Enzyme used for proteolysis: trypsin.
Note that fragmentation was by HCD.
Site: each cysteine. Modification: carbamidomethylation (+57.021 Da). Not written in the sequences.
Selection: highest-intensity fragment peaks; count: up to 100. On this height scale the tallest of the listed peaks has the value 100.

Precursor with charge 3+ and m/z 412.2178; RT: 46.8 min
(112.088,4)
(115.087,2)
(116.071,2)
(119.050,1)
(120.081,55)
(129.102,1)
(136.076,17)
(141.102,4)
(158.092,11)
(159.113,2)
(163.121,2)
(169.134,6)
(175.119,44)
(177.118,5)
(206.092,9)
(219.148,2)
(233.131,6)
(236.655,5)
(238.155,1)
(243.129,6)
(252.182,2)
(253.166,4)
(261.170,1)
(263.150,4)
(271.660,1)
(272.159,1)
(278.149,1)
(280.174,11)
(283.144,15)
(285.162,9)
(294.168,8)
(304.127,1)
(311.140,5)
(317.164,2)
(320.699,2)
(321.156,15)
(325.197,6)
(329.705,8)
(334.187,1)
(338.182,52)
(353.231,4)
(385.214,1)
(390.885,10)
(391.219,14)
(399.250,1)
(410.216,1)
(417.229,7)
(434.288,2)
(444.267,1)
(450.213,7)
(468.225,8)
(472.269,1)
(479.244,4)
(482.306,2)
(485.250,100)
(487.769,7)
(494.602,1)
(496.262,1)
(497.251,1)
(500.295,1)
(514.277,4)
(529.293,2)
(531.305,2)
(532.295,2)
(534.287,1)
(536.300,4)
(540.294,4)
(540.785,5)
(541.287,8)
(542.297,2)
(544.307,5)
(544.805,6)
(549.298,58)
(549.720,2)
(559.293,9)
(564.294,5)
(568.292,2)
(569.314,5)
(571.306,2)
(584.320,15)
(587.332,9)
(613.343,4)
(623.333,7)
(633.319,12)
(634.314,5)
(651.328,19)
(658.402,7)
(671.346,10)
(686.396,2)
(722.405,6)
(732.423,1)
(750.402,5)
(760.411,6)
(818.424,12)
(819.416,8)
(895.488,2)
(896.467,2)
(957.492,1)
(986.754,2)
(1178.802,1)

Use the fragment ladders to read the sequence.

The precursor has m/z 412.2178 and charge 3+, which gives a neutral mass of 1233.632 Da.

Stepping through the y ions from the C-terminus, beginning from water plus a proton (19.018):
y1 175.119: +156.101 = R
y2 338.182: +163.063 = Y
y3 485.250: +147.068 = F
y4 584.320: +99.070 = V
y5 671.346: +87.026 = S
y6 818.424: +147.078 = F
The whole peptide (MH+) lies 416.21 above the last y ion, matching a gap, not read here

The b ladder begins at 1.007 (a proton) and is read from the N-terminus:
b ion 417.229: +416.222 = a gap, not read here
b ion 564.294: +147.065 = F
b ion 651.328: +87.034 = S
b ion 750.402: +99.074 = V
MH+ minus water minus the last b ion: 466.23 = a gap, not read here

Reading, N- to C-terminus: <416.222>FSVFYR (unresolved stretches are given as masses).

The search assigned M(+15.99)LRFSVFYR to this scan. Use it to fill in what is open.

416.222 = M(+15.99)LR (calculated 416.221)
Calculated mass 1233.633 Da; observed 1233.632 Da.

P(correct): 0.99
Peak assignments: y1 = 175.119; y2 = 338.182; y3 = 485.250; y3++ = 243.129; y4 = 584.320; y5 = 671.346; y6 = 818.424; y7++ = 487.769; y8++ = 544.307; b3 = 417.229; b4 = 564.294; b5 = 651.328; b6 = 750.402; y1-NH3 = 158.092; y2-NH3 = 321.156; y3-NH3 = 468.225; y7-NH3 = 957.492; b3-CH4SO = 353.231; b4-CH4SO = 500.295; b5-CH4SO = 587.332; b5-H2O = 633.319; b5-H2O++ = 317.164; b6-CH4SO = 686.396; a2 = 233.131; a4 = 536.300; a5 = 623.333; a6 = 722.405; precursor-CH4SO+++ = 390.885; FY-CO internal = 283.144; FY internal = 311.140; immonium R-NH3 = 112.088; immonium F = 120.081; immonium Y = 136.076; precursor-CH4SO+++ isotope = 391.219; y8++ isotope = 544.805